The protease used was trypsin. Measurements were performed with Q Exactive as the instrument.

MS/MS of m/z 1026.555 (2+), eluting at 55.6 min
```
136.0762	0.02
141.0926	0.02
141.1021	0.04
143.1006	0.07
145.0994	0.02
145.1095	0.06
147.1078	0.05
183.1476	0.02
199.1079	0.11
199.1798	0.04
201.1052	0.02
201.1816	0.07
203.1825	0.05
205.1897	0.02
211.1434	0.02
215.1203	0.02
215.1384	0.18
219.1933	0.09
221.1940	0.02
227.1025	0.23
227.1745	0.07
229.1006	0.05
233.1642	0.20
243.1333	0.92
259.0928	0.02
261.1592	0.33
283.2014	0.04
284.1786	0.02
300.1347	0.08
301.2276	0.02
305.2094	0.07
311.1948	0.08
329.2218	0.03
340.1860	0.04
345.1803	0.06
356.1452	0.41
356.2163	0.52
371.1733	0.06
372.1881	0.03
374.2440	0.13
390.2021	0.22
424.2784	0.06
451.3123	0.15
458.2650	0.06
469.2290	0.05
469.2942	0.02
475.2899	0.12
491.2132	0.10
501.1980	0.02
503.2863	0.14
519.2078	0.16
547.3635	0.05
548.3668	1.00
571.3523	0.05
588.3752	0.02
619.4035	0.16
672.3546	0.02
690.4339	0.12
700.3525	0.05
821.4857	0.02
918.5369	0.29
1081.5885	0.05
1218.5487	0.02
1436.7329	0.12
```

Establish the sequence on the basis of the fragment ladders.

At charge 2+, a precursor m/z of 1026.555 gives a neutral mass of 2051.095 Da.

Beginning at water plus a proton (19.018), read the y ions from the C-terminus:
y1 451.3123: +432.2945 = K(+304.21)
y2 548.3668: +97.0545 = P
y3 619.4035: +71.0367 = A
y4 690.4339: +71.0304 = A
y5 821.4857: +131.0518 = M
y6 918.5369: +97.0512 = P
y7 1081.5885: +163.0516 = Y
y? 1436.7329: +355.1444 = an unread stretch
From the final y ion to the full peptide (MH+): 615.37 = an unread stretch

b-ion ladder, read starting at the N-terminus, from a single proton (1.007):
b2 243.1333: +242.1260 = a gap that fits E + L/I (order open)
b3 356.2163: +113.0830 = L/I
b4 503.2863: +147.0700 = F

The complement of y 1436.7329 lies 113.09 from b 503.2863: L/I

Putting the steps together: [242.1260]LFL[355.1444]YPMAAPK[+304.2054]. This is not a full sequence. L is written for L/I.

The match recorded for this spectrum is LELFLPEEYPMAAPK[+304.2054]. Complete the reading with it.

242.1260 = LE (calculated 242.127)
355.1444 = PEE (calculated 355.138)
The peptide's calculated mass is 2051.096 Da.

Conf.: 99%
Ions assigned: 136.0762 = Imm-Y, 183.1476 = int. LP-CO, 199.1079 = int. PE-CO, 201.1052 = int. PM-CO, 211.1434 = int. LP, 215.1384 = a2, 227.1025 = int. PE, 229.1006 = int. PM, 233.1642 = int. LF-CO, 243.1333 = b2, 259.0928 = int. EE, 261.1592 = int. LF, 300.1347 = int. PMA, 305.2094 = cleaved tag, 340.1860 = int. LPE, 356.1452 = int. PEE, 356.2163 = b3, 371.1733 = int. PMAA, 372.1881 = int. ELF-H2O, 374.2440 = int. LFL, 390.2021 = int. ELF, 451.3123 = y1, 469.2290 = int. LPEE, 475.2899 = a4, 503.2863 = b4, 519.2078 = int. PEEY, 548.3668 = y2, 619.4035 = y3, 690.4339 = y4, 821.4857 = y5, 918.5369 = y6, 1081.5885 = y7, 1436.7329 = y10